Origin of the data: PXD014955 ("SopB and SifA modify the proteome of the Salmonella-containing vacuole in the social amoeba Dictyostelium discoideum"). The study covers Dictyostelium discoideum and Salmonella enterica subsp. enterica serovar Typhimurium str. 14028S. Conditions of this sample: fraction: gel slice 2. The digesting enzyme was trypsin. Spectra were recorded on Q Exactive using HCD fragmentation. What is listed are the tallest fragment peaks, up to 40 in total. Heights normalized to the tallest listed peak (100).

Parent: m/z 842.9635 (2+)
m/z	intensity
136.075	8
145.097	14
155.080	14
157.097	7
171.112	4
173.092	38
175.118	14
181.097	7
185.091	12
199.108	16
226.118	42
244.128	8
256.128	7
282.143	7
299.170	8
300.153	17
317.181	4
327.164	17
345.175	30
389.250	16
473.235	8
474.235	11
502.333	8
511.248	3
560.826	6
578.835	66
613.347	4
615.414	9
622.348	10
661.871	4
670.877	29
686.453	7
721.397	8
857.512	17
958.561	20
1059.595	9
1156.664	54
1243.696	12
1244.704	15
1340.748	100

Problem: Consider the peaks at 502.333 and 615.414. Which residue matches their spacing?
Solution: The interval measures 113.081 and matches leucine or isoleucine (L/I), residue mass 113.084.

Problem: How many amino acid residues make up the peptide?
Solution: It contains 17 residues.

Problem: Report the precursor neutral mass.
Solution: The calculation (m/z − 1.00728) × 2 returns 1683.912 Da.

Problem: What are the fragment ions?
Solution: 175.118 y1 +R, 389.250 y3 +TI, 502.333 y4 +I, 615.414 y5 +L, 686.453 y6 +A, 857.512 y8 +GN, 958.561 y9 +T, 1156.664 y11 +PT, 578.835 y11 2+, 1243.696 y12 +S, 622.348 y12 2+, 1340.748 y13 +P, 670.877 y13 2+, 721.397 y14 2+ +T, 173.092 b2 +AT, 244.128 b3 +A, 345.175 b4 +T, 613.347 y12-H2O 2+, 661.871 y13-H2O 2+, 155.080 b2-H2O, 226.118 b3-H2O, 327.164 b4-H2O, 511.248 b6-H2O, 145.097 a2, 317.181 a4, 157.097 internal PS-CO, 171.112 internal TP-CO, 181.097 internal TP-H2O, 185.091 internal PS, 199.108 internal TP, 282.143 internal PSP, 299.170 internal NAL, 300.153 internal PTT, 1244.704 y12 iso1

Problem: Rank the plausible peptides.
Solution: ATATPSPTTGNALITIR (near certain)

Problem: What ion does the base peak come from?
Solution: That peak, m/z 1340.748, is y13: the last 13 residues (PSPTTGNALITIR), charge 1+.

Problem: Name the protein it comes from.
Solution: J domain-containing protein (dnajc13, Q54LZ3, Dictyostelium discoideum), residues 1582 to 1598.

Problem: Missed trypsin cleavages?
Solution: Zero.